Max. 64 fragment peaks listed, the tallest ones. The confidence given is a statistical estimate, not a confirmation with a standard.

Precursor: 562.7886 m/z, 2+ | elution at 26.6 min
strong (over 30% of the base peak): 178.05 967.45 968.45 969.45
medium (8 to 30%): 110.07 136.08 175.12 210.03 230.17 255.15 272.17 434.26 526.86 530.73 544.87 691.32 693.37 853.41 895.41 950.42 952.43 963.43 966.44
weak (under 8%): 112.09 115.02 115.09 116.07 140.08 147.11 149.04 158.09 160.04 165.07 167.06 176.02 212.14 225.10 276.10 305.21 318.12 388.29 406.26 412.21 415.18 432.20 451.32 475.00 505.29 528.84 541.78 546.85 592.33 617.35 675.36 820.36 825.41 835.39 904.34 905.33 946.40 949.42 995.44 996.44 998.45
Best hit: [TMTpro]-EASTC[Carbamidomethyl]PR
Estimated probability: 0.99
Other possibilities: none found
Chemical formula: C39[13C]7H78N12[15N]2O16S
Protein match: Replication factor C subunit 1 (Rfc1, P35601)
Protein's organism: Mus musculus
Neutral mass: 1123.563 Da
Stretches of unproven order: none
Ion assignments:
112.09	imm(R-NH3)
158.09	y1-NH3
175.12	y1
255.15	y2-NH3
272.17	y2
305.21	intact tag
406.26	a1
415.18	y3-NH3
432.20	y3
434.26	b1
505.29	b2
592.33	b3
675.36	b4-H2O
691.32	y6
693.37	b4
825.41	a5
835.39	b5-H2O
853.41	b5

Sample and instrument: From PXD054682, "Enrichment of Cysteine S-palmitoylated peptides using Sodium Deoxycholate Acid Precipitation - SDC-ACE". Species listed for the study: Acyrthosiphon pisum and Mus musculus. Sample conditions: material: tissue membrane protein fraction (pooled TMT mix of six tissues); tmt channels: kidney, heart, brain, liver, brown adipose tissue, white adipose tissue (2 replicates each), tissue mixture; extract: SDC-ACE enriched de-palmitoylated peptides; method: TMTpro labelling, high pH RP fractionation, Orbitrap Exploris 480, HCD; fraction: high pH fraction 05. Proteins were subjected to digestion with trypsin. For these spectra the fragmentation method was HCD.